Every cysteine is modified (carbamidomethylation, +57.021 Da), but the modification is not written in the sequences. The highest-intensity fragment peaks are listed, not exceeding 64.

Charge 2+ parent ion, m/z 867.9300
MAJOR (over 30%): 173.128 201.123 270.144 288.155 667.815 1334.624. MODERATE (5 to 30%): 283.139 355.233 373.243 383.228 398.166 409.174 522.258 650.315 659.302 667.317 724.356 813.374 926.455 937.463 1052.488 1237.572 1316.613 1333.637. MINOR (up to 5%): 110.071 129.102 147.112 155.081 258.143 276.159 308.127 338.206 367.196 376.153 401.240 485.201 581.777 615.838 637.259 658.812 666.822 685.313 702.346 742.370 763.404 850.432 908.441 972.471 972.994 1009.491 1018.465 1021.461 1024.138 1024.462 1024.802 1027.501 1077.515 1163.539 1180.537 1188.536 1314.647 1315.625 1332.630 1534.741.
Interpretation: SISIPGQDSSLQ(deam)LTCK
Confidence in the match: 99%
Also possible: n/a
Chemical formula: C72H123N19O28S; Precursor error: -2.9 ppm; Bonds covered: 11 of 15; From protein: Early estrogen-induced gene 1 protein (EEIG1, Q5T9C2); Location: 161-176; Species: Homo sapiens; Observed mass: 1733.845 Da
Matched peaks: 129.102 y1-H2O; 147.112 y1; 155.081 int(PG); 173.128 a2; 201.123 b2; 270.144 b3-H2O; 283.139 int(PGQ); 288.155 b3; 373.243 a4; 383.228 b4-H2O; 398.166 int(PGQD); 401.240 b4; 485.201 int(PGQDS); 581.777 y10-H2O++; 650.315 y5; 658.812 y12-H2O++; 659.302 y12-NH3++; 667.815 y12++; 724.356 y13++; 763.404 y6; 850.432 y7; 937.463 y8; 972.471 b10; 1052.488 y9; 1180.537 y10; 1237.572 y11; 1316.613 y12-H2O; 1334.624 y12; 1534.741 y14

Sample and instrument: Species: Homo sapiens. Protease: trypsin. Spectra were acquired by HCD fragmentation.